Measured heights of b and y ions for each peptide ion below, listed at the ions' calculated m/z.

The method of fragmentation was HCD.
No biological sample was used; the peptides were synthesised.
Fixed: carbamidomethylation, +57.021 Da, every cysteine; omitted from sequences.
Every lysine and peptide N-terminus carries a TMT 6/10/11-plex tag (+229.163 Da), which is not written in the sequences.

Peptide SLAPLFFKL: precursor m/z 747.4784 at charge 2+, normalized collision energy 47
* 317.20   1000 "b1"
* 430.29   660 "b2"
* 489.36   140 "y2"
* 501.32   470 "b3"
* 598.38   60 "b4"
* 636.43   80 "y3"
* 711.46   80 "b5"
* 783.50   60 "y4"
* 858.53   30 "b6"
* 896.58   10 "y5"
* 993.63   30 "y6"

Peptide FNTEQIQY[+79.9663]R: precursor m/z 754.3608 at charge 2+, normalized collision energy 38
* 175.12   670 "y1"
* 377.24   430 "b1"
* 418.15   170 "y2"
* 491.28   370 "b2"
* 546.21   210 "y3"
* 592.33   230 "b3"
* 659.29   210 "y4"
* 721.37   620 "b4"
* 787.35   110 "y5"
* 849.43   1000 "b5"
* 916.39   70 "y6"
* 962.51   380 "b6"
* 1017.44   190 "y7"
* 1090.57   210 "b7"
* 1131.48   250 "y8"

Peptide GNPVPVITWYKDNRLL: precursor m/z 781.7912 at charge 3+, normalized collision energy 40
* 245.19   10 "y2"
* 287.19   180 "b1"
* 401.23   1000 "b2"
* 498.29   240 "b3"
* 515.33   480 "y4"
* 597.36   540 "b4"
* 630.36   30 "y5"
* 668.88   30 "y8 2+"
* 694.41   20 "b5"
* 719.41   30 "y9 2+"
* 793.48   140 "b6"
* 874.01   100 "y12 2+"
* 906.56   50 "b7"
* 915.02   50 "b12 2+"
* 972.07   20 "y14 2+"
* 987.61   30 "y6"
* 1007.61   30 "b8"
* 1150.68   50 "y7"
* 1336.76   40 "y8"
* 1437.81   50 "y9"
* 1550.89   30 "y10"
* 1747.01   70 "y12"

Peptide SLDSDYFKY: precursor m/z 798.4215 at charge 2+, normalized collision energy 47
* 317.20   480 "b1"
* 430.29   160 "b2"
* 539.34   200 "y2"
* 545.31   590 "b3"
* 632.35   120 "b4"
* 686.41   140 "y3"
* 747.37   1000 "b5"
* 849.47   80 "y4"
* 910.44   110 "b6"
* 1051.53   30 "y6"
* 1057.50   20 "b7"

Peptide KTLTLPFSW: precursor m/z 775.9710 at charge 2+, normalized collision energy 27
* 205.10   60 "y1"
* 292.13   220 "y2"
* 439.20   30 "y3"
* 451.81   200 "b4 2+"
* 508.35   900 "b5 2+"
* 536.25   620 "y4"
* 556.88   170 "b6 2+"
* 587.43   50 "b1"
* 630.41   850 "b7 2+"
* 649.33   80 "y5"
* 673.93   1000 "b8 2+"
* 688.48   30 "b2"
* 801.56   90 "b3"
* 902.61   260 "b4"
* 1015.69   820 "b5"
* 1259.81   100 "b7"
* 1346.84   30 "b8"

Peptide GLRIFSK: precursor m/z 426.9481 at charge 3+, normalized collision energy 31
* 232.16   50 "y2 2+"
* 278.69   530 "b3 2+"
* 287.19   90 "b1"
* 305.69   50 "y3 2+"
* 335.23   30 "b4 2+"
* 376.28   370 "y1"
* 400.28   230 "b2"
* 408.77   60 "b5 2+"
* 440.28   20 "y5 2+"
* 452.28   70 "b6 2+"
* 463.31   1000 "y2"
* 496.83   30 "y6 2+"
* 556.38   10 "b3"
* 610.38   550 "y3"
* 723.46   200 "y4"
* 903.56   10 "b6"